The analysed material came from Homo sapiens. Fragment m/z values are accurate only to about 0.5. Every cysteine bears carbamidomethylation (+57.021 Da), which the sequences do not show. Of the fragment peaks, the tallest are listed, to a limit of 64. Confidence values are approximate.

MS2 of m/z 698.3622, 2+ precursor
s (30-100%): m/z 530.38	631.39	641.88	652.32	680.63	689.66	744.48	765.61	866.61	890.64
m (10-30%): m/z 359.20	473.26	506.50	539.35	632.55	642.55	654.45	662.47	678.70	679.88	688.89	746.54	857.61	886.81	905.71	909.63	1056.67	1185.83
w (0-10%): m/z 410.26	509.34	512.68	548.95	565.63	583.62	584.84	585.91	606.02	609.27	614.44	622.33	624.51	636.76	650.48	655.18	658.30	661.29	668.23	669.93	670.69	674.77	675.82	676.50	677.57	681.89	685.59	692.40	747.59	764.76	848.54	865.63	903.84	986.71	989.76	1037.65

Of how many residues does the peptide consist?
Peptide length = 13 residues.

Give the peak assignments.
y3	359.20
b4	410.26
y4	473.26
y5	530.38
b5	539.35
a6	624.51
y6	631.39
y6 isotope	632.55
b6	652.32
p-H2O 2+	689.66
y7	744.48
b7	765.61
b8-H2O	848.54
y8	857.61
b8	866.61
b9-H2O	905.71
y9	986.71
b10	1037.65

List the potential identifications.
[-17.0265]-QGLQELITGNPDK
Match probability: 0.99

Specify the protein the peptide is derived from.
Fanconi anemia group G protein (FANCG, O15287), residues 215 to 227.

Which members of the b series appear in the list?
b4, b5, b6, b7, b8 and b10.

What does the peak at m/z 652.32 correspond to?
Peak at m/z 652.32, assigned b6: the first 6 residues (QGLQEL), charge 1+.